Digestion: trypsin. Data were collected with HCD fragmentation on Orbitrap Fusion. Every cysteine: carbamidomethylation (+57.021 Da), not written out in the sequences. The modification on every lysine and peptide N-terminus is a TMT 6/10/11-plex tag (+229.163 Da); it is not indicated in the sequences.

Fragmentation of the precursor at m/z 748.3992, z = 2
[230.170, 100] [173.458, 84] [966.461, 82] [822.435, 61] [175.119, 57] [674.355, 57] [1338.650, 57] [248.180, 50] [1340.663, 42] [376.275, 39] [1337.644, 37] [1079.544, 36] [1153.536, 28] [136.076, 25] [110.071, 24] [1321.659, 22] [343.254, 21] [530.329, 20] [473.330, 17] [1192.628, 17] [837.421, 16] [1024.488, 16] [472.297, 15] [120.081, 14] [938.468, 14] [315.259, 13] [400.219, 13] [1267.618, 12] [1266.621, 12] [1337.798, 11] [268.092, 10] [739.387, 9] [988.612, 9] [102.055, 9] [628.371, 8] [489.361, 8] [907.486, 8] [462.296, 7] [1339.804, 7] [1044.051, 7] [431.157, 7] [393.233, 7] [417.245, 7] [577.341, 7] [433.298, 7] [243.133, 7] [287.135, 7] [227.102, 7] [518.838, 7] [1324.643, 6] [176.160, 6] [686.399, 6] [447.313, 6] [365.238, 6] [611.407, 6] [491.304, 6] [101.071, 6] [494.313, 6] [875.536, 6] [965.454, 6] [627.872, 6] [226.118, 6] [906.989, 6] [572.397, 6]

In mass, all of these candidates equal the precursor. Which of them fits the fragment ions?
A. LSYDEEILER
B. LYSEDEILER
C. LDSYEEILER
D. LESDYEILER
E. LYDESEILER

D = LESDYEILER. Ion matches (b and y): 10 for A, 10 for B, 10 for C, 13 for D and 10 for E.

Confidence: 0.99
Peak identities:
Imm-E	102.055
Imm-Y	136.076
y_1	175.119
intact tag	230.170
int. EI	243.133
y_2-NH3	287.135
a_1	315.259
b_1	343.254
y_3-NH3	400.219
y_3	417.245
b_2	472.297
y_4	530.329
b_4	674.355
precursor-H2O^2	739.387
y_6	822.435
b_5	837.421
a_6	938.468
b_6	966.461
y_8	1024.488
b_7	1079.544
y_9	1153.536
b_8	1192.628